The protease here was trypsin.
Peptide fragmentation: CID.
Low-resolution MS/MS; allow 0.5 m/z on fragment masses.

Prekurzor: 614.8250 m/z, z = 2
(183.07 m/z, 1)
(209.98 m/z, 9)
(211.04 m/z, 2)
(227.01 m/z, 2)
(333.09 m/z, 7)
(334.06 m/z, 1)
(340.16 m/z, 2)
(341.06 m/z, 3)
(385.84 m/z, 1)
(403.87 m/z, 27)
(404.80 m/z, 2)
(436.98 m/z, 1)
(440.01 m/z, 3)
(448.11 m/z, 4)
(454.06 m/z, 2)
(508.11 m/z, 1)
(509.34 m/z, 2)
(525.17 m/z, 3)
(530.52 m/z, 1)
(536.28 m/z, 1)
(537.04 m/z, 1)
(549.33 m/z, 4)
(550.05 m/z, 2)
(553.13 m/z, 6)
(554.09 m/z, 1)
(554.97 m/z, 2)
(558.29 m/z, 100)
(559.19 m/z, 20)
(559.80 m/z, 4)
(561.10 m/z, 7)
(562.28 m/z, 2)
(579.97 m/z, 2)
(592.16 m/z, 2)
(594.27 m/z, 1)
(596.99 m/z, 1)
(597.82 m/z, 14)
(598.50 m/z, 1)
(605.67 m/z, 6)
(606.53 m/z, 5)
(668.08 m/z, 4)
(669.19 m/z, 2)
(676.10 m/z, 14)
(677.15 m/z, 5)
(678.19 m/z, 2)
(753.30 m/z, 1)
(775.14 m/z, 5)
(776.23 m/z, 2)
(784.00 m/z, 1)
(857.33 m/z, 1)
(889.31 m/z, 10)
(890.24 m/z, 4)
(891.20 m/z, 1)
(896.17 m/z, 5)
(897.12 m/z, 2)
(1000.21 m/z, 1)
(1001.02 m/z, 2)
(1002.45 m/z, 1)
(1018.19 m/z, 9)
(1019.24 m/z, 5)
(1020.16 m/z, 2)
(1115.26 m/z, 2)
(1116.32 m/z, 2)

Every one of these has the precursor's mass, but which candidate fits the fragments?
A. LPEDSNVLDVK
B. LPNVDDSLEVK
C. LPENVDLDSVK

C
The counts of b and y ions that match are 7 for A, 5 for B and 16 for C.

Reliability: 99%
Fragment ions: y3 (333.09), y4 (448.11), y5 (561.10), y6 (676.10), y7 (775.14), y8 (889.31), y9 (1018.19), y10 (1115.26), y10²⁺ (558.29), b5 (553.13), b6 (668.08), b8 (896.17), a5 (525.17), parent-H2O²⁺ (605.67), b5 iso1 (554.09), y5 iso1 (562.28), b6 iso1 (669.19), y6 iso1 (677.15), y7 iso1 (776.23), y8 iso1 (890.24), b8 iso1 (897.12), y9 iso1 (1019.24), y10 iso1 (1116.32)